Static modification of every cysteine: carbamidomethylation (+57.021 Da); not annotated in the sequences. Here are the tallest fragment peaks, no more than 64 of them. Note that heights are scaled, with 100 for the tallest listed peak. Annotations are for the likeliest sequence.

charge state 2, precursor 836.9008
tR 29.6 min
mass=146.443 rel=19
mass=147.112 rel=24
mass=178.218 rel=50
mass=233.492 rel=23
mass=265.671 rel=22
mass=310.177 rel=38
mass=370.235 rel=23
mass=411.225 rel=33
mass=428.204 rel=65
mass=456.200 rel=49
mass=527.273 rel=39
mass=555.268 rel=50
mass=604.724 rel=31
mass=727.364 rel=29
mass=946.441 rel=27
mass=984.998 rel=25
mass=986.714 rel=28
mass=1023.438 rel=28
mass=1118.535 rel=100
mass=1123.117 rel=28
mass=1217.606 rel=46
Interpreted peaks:
147.112 → y1
310.177 → y2
411.225 → y3
727.364 → y6
1118.535 → y9
1217.606 → y10
456.200 → b4
555.268 → b5
946.441 → b8
428.204 → a4
527.273 → a5
Potential peptides:
- GFNHVYDLTNTTYK (probable, 90%)
Molecular formula: C76H109N19O24
Theoretical neutral mass: 1671.7893 Da
Precursor error: -1.3 ppm
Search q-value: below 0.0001
From protein: Putative tail fiber protein gp53-like C-terminal domain-containing protein (Fjoh_2057, A5FI81)
Location: 353-366
Taxon: Flavobacterium johnsoniae
Measured neutral mass: 1671.787 Da
Order not fixed by the main ion series: G1-H4, Y6-L8, T9-T11

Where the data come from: Sample species: Flavobacterium johnsoniae UW101. Sample details: strain: UW101; extract: SDS-PAGE gel bands, trypsin digest. Proteins were proteolysed with trypsin. The experiment used Orbitrap Fusion Lumos as its mass spectrometer.